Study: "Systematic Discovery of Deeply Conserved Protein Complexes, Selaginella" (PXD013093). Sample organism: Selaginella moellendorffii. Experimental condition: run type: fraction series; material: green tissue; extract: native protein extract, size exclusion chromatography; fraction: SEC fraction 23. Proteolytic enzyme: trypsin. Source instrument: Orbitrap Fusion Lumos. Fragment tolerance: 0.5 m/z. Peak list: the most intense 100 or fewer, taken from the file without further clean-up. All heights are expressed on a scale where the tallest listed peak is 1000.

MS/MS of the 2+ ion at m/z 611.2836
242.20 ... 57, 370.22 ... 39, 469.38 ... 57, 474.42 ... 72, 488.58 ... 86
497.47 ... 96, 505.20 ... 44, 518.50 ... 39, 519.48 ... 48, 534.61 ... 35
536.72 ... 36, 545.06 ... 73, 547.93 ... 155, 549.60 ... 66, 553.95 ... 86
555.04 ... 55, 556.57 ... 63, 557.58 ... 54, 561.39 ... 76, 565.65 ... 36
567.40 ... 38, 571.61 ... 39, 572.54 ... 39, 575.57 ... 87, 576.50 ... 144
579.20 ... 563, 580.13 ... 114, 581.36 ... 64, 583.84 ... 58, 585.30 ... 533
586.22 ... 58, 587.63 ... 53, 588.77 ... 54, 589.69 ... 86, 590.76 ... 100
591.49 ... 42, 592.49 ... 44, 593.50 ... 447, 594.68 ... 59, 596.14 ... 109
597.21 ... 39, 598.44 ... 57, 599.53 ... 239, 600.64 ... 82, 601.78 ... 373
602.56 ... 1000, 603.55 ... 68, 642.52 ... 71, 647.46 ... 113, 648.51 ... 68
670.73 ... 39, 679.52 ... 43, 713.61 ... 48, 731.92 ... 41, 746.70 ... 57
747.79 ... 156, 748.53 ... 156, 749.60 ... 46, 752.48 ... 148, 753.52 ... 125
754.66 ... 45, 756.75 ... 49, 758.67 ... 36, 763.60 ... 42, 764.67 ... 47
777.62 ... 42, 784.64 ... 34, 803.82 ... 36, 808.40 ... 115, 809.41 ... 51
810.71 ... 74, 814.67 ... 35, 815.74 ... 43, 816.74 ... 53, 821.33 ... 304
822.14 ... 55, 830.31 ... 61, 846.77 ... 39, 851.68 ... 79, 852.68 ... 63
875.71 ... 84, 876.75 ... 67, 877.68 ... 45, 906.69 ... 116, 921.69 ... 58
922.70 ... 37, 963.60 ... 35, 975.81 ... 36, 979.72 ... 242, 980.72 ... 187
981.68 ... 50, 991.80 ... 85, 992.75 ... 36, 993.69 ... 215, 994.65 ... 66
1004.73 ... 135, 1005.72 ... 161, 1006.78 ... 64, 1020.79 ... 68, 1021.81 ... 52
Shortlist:
1. DLSGTTAAEGN[Deamidated]GK [0.85]
2. another sequence or form [0.15]
PTMs: deamidation on N11 | Explained intensity: 22% | Species: Selaginella moellendorffii | Measured neutral mass: 1220.553 Da
Ions assigned: 474.42 is b5+ | 497.47 is y11++ | 553.95 is y12++ | 575.57 is b6+ | 576.50 is y6+ | 602.56 is prec-H2O++ | 647.46 is y7+ | 748.53 is y8+ | 749.60 is y8+ isotope | 906.69 is y10+ | 993.69 is y11+ | 994.65 is y11+ isotope